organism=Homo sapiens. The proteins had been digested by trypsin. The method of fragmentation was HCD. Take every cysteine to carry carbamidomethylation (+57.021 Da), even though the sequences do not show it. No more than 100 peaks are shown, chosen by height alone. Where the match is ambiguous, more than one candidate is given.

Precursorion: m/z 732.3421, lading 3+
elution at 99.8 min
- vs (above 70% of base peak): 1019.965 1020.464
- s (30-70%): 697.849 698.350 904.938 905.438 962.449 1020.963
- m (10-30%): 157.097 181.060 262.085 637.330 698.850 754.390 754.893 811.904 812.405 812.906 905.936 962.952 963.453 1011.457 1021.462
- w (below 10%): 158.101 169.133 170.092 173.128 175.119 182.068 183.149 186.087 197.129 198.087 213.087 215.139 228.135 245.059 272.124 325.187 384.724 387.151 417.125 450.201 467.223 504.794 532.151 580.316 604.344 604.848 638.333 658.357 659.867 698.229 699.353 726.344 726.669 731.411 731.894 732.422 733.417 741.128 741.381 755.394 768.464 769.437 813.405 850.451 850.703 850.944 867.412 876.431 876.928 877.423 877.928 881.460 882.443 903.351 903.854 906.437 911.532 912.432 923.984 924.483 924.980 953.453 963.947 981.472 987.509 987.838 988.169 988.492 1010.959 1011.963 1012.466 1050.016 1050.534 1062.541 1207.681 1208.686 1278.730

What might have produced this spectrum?
GVDDGEDIPREMLMGIYER
Conf.: 99%

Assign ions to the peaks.
b2 = 157.10; b2 isotope = 158.10; y1 = 175.12; b3 = 272.12; b4 = 387.15; int(DDGE) = 417.13; y3-17 = 450.20; y3 = 467.22; y4 = 580.32; y5 = 637.33; y5 isotope = 638.33; y11^2+ = 697.85; y11^2+ isotope = 698.35; y11^2+ 2nd isotope = 698.85; y11^2+ 3rd isotope = 699.35; precursor-18^3+ = 726.34; precursor-17^3+ = 726.67; y12^2+ = 754.39; y12^2+ isotope = 754.89; y12^2+ 2nd isotope = 755.39; y13^2+ = 811.90; y13^2+ isotope = 812.41; y13^2+ 2nd isotope = 812.91; y13^2+ 3rd isotope = 813.41; y14-18^2+ = 867.41; y14^2+ = 876.43; y14^2+ isotope = 876.93; y14^2+ 2nd isotope = 877.42; y14^2+ 3rd isotope = 877.93; y7 = 881.46; y15^2+ = 904.94; y15^2+ isotope = 905.44; y15^2+ 2nd isotope = 905.94; y15^2+ 3rd isotope = 906.44; y16-18^2+ = 953.45; y16^2+ = 962.45; y16^2+ isotope = 962.95; y16^2+ 2nd isotope = 963.45; y16^2+ 3rd isotope = 963.95; b18^2+ = 1010.96; y17-17^2+ = 1011.46; y17-17^2+ isotope = 1011.96; y17-17^2+ 2nd isotope = 1012.47; y17^2+ = 1019.97; y17^2+ isotope = 1020.46; y17^2+ 2nd isotope = 1020.96; y17^2+ 3rd isotope = 1021.46